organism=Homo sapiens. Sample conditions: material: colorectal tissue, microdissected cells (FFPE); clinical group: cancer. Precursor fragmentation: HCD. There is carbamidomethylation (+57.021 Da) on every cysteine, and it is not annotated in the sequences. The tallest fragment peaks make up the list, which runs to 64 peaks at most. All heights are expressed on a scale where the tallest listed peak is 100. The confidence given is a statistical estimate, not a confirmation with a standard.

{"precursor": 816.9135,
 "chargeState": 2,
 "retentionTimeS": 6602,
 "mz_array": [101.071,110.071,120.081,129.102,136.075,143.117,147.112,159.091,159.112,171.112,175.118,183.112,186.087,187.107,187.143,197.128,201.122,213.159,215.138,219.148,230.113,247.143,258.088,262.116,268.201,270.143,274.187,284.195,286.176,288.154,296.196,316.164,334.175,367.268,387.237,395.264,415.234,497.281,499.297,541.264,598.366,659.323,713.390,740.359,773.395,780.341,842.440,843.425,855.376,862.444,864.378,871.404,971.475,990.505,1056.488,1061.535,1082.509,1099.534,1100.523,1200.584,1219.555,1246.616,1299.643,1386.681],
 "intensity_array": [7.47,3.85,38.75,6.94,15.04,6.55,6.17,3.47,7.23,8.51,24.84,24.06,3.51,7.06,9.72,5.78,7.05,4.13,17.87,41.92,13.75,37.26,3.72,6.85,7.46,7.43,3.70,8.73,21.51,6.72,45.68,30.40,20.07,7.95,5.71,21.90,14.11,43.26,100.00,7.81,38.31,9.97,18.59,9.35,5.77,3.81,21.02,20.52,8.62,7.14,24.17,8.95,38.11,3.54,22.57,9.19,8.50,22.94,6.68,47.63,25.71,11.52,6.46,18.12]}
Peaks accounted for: 175.118 [y1 +R] | 274.187 [y2 +V] | 499.297 [y4 +PQ] | 598.366 [y5 +V] | 713.390 [y6 +D] | 842.440 [y7 +E] | 971.475 [y8 +E] | 1099.534 [y9 +Q] | 1200.584 [y10 +T] | 1299.643 [y11 +V] | 1386.681 [y12 +S] | 247.143 [b2 +FV] | 334.175 [b3 +S] | 1082.509 [y9-NH3] | 541.264 [y9-H2O++] | 316.164 [b3-H2O] | 415.234 [b4-H2O] | 219.148 [a2] | 159.112 [internal VS-CO] | 183.112 [internal VT-H2O] | 187.107 [internal VS] | 197.128 [internal VP] | 201.122 [internal VT] | 230.113 [internal TQ] | 270.143 [internal SVT-H2O] | 286.176 [internal VSV] | 288.154 [internal SVT] | 101.071 [immonium Q] | 120.081 [immonium F]
ID: FVSVTQEEDVPQVR (prob. 99%)
Calculated monoisotopic mass: 1631.8155 Da
Mass error: -1.9 ppm
Protein: Nuclear cap-binding protein subunit 1 (NCBP1, Q09161)
Location: 152-165
Taxon: Homo sapiens
Observed mass: 1631.812 Da
Residues whose order the peaks leave open: F1-V2, P11-Q12